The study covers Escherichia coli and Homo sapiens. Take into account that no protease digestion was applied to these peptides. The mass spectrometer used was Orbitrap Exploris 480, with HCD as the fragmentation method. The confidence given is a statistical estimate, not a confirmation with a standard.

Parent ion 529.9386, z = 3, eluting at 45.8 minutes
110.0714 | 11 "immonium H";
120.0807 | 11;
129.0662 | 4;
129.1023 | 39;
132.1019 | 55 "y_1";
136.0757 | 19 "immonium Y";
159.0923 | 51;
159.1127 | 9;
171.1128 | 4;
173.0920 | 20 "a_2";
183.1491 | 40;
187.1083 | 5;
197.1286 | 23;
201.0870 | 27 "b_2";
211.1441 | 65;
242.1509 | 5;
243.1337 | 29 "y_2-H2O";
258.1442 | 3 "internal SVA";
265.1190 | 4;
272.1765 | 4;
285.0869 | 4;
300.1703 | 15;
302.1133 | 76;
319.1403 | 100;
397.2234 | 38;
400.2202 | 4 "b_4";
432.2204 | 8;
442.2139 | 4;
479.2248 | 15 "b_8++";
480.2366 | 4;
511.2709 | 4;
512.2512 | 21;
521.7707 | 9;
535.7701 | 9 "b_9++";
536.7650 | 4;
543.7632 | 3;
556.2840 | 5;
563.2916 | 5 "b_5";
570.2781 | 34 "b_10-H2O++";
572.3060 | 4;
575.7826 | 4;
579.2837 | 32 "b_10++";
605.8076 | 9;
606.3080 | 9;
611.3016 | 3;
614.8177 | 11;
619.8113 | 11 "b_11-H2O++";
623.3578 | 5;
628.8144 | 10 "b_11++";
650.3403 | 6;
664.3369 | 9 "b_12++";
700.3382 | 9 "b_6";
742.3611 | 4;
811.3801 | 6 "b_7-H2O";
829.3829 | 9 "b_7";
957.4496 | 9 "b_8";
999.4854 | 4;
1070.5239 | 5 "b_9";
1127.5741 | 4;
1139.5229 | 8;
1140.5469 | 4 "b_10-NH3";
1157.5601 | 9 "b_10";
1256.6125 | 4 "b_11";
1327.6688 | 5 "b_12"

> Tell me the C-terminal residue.
L/I, leucine or isoleucine.

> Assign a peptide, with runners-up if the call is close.
AEKAYHEQLSVAEI (confidence 99%)

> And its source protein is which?
Tubulin alpha-1A chain (TUBA1A, Q71U36, Homo sapiens), residues 278 to 291 (other genes whose proteins hold it: 5).

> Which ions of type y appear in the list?
y1.